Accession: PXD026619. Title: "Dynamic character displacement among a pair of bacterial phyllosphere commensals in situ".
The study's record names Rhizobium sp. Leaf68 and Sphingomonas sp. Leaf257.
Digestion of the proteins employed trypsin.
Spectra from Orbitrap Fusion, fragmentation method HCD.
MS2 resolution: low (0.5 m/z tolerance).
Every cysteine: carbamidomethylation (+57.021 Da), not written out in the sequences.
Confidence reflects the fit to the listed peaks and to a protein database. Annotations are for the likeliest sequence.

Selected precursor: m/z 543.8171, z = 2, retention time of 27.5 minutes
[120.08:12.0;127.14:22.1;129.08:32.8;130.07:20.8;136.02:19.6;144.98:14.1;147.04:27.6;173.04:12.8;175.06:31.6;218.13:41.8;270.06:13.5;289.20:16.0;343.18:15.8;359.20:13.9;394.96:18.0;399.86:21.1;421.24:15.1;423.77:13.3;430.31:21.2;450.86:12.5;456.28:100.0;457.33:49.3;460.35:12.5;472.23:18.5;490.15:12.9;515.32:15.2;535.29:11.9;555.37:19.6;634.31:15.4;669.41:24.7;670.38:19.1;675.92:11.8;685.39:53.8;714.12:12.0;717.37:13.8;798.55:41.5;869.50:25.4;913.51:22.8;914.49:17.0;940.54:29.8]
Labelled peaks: a1+ = 129.08, y1+ = 147.04, y2+ = 218.13, b2+ = 270.06, y3+ = 289.20, b7++ = 343.18, b8++ = 399.86, y5-NH3+ = 456.28, b4+ = 472.23, a5+ = 515.32, b7+ = 685.39, b8+ = 798.55, b9+ = 869.50, y10-NH3+ = 913.51, y10-NH3+ 13C = 914.49, b10+ = 940.54
Peptide matches:
- RLSDAAALAAK	confident
Modified residues: none; Elemental formula: C46H83N15O15; Theoretical neutral mass: 1085.6193 Da; Explained intensity: 53%; Backbone bonds with an ion: 6 of 10; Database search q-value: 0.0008; Protein: Pyridoxine 5'-phosphate synthase (pdxJ, A0A7Y7QYE7)